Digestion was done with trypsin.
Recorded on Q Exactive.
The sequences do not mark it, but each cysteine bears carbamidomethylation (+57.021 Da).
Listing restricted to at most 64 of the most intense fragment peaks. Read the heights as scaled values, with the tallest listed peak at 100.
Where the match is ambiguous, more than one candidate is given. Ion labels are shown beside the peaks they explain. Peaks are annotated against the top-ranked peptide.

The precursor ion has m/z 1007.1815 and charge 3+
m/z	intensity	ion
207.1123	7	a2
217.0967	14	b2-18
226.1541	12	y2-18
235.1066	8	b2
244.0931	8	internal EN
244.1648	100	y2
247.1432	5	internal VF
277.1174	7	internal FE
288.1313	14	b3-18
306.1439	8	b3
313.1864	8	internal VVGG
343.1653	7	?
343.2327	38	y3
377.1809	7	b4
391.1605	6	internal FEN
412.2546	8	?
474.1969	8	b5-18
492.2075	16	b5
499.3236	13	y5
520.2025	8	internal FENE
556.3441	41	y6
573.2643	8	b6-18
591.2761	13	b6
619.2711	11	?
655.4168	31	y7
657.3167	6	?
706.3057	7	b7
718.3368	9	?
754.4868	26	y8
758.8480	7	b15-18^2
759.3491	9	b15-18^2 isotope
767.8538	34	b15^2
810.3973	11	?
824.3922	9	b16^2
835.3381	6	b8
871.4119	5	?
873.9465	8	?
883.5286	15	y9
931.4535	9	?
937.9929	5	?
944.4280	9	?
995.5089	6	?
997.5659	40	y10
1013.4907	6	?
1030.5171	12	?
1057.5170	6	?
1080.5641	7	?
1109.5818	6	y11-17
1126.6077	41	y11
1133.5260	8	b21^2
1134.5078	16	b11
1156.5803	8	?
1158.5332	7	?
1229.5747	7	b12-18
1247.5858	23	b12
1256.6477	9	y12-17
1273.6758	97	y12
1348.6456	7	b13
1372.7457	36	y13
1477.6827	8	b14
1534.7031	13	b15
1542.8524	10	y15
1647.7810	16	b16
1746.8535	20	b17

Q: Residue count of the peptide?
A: Residue count: 29.

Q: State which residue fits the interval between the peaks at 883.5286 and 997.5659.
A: A gap of 114.0373 fits asparagine (N), residue mass 114.0429.

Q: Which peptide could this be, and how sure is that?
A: FSAADVDEKGNITEGLVFENEVVGGVVPK
Probability: 0.99
Other possibilities: n/a

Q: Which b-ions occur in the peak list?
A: b2, b3, b4, b5, b6, b7, b8, b11, b12, b13, b14, b15, b16, b17 and b21.